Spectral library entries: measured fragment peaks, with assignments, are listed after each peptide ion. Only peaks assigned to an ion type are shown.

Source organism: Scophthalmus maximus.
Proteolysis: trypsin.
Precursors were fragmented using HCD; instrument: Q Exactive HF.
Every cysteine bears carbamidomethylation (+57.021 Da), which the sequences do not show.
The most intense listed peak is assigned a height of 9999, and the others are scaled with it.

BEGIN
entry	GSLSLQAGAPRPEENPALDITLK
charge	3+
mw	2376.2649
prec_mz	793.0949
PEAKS
896.485 ; intensité 9999 <y17++>
961.013 ; intensité 9783 <y18++ M+1>
860.965 ; intensité 8348 <y16++>
960.511 ; intensité 7052 <y18++>
796.936 ; intensité 3742 <y14++>
1017.055 ; intensité 2893 <y19++>
951.994 ; intensité 2621 <y18-NH3++>
327.166 ; intensité 2452 <b4-H2O>
240.135 ; intensité 2153 <b3-H2O>
345.176 ; intensité 2031 <b4>
1107.566 ; intensité 1828 <b22-NH3++>
129.102 ; intensité 1680 <y1-H2O>
832.457 ; intensité 1397 <y15++>
147.113 ; intensité 1232 <y1>
173.129 ; intensité 1158 <int(SL-CO)>
258.145 ; intensité 1050 <b3>
260.197 ; intensité 1046 <y2>
474.328 ; intensité 1012 <y4>
201.124 ; intensité 900 <int(SL)>
242.149 ; intensité 864 <int(LQ)>
586.316 ; intensité 822 <b6>
361.246 ; intensité 790 <y3>
END
Confidence in the match: 0.99